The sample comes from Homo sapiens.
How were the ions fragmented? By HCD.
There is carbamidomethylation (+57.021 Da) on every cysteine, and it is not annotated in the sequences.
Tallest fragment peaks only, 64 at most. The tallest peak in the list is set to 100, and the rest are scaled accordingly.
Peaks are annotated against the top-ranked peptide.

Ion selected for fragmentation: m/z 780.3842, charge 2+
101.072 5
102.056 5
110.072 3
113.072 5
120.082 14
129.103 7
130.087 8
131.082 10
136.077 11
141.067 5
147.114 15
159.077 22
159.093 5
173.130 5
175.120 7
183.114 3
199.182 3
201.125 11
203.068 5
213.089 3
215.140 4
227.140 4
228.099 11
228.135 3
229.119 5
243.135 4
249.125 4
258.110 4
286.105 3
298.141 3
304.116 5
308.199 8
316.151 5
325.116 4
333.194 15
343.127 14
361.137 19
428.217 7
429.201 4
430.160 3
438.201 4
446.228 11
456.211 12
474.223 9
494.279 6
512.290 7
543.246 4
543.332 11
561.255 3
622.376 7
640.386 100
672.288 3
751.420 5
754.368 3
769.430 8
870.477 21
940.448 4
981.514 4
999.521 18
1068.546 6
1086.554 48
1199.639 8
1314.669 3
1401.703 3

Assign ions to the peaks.
y5 640.386
y9 1086.554
b2 159.077
y7 870.477
b4 361.137
y8 999.521
y1 147.114
y2 333.194
b4-H2O 343.127
b5-H2O 456.211
a5 446.228
y4 543.332
internal LS 201.125
b3-H2O 228.099
a2 131.082
b5 474.223
internal PPL 308.199
y6 769.430
y1-NH3 130.087
y10 1199.639
y1-H2O 129.103
internal PPLW 494.279
y9-H2O 1068.546
imm W 159.093
y6-H2O 751.420
internal SN[+0.9840] 203.068
internal N[+0.9840]L 229.119
internal LS-CO 173.130
internal SN[+0.9840]L 316.151
imm E 102.056
b2-H2O 141.067
internal TSN[+0.9840] 304.116
y8-H2O 981.514
b6-H2O 543.246
y11 1314.669
internal TSN[+0.9840]-H2O 286.105
internal SN[+0.9840]L-H2O 298.141
y12 1401.703
b6 561.255
internal LS-H2O 183.114
b7-H2O 672.288

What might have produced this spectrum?
GTSN[+0.9840]LSETEPPLWK
Probability: 99%

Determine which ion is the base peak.
The peak at m/z 640.386 belongs to y5, i.e. the last 5 residues (PPLWK), charge 1+.

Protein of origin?
Protein LEG1 homolog (LEG1, Q6P5S2), residues 21 to 34.

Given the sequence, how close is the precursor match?
The mass error is +1.5 ppm, as the calculated m/z is 780.3830.